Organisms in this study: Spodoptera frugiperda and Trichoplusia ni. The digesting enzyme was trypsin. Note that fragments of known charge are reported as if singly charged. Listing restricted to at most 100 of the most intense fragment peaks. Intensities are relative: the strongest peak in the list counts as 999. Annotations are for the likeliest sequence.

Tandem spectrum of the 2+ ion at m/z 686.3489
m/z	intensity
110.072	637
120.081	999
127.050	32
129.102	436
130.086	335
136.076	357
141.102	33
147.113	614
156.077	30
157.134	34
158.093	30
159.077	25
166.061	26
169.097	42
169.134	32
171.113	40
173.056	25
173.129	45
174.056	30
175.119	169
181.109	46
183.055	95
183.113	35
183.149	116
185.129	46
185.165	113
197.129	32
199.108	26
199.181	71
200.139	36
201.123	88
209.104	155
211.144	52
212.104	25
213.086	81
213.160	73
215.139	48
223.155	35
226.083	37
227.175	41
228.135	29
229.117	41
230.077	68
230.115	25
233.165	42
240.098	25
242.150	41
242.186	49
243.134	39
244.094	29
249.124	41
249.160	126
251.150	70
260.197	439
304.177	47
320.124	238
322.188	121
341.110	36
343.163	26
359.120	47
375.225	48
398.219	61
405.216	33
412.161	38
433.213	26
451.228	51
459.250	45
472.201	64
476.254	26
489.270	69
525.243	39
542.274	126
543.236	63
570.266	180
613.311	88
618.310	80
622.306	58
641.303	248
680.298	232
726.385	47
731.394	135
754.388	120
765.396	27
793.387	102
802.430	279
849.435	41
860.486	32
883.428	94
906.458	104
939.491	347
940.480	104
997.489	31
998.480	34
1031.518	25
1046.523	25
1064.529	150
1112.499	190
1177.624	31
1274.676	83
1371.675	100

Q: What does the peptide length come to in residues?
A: 12 amino acid residues.

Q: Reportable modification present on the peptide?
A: No, there is none to report.

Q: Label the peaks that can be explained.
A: imm. H at 110.072; imm. F at 120.081; y1-H2O at 129.102; y1-NH3 at 130.086; y1 at 147.113; internal-AL-CO at 157.134; b2 at 173.056; internal-HA-CO at 181.109; internal-AL at 185.129; internal-DI-CO at 201.123; internal-HA at 209.104; internal-LE-CO at 215.139; internal-LH-CO at 223.155; internal-EN-H2O at 226.083; internal-DI at 229.117; internal-ND at 230.077; y2-H2O at 242.186; internal-LE at 243.134; internal-EN at 244.094; internal-LH at 251.150; y2 at 260.197; b3 at 320.124; internal-LHA at 322.188; internal-END-H2O at 341.110; internal-NDI at 343.163; internal-END at 359.120; y3 at 375.225; internal-FLH at 398.219; a4 at 405.216; b4 at 433.213; internal-HALE at 451.228; internal-LEND at 472.201; y4 at 489.270; a5 at 542.274; b5 at 570.266; a6 at 613.311; y5 at 618.310; b6 at 641.303; y6 at 731.394; b7 at 754.388; y7 at 802.430; b8 at 883.428; y8 at 939.491; b10 at 1112.499

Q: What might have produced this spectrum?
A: {"GDFLHALENDIK": 0.99}

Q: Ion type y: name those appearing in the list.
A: y1, y2, y3, y4, y5, y6, y7 and y8.

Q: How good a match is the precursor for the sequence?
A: Referenced to the computed m/z of 686.3488, the error is +0.2 ppm.

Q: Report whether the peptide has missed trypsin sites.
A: It has none.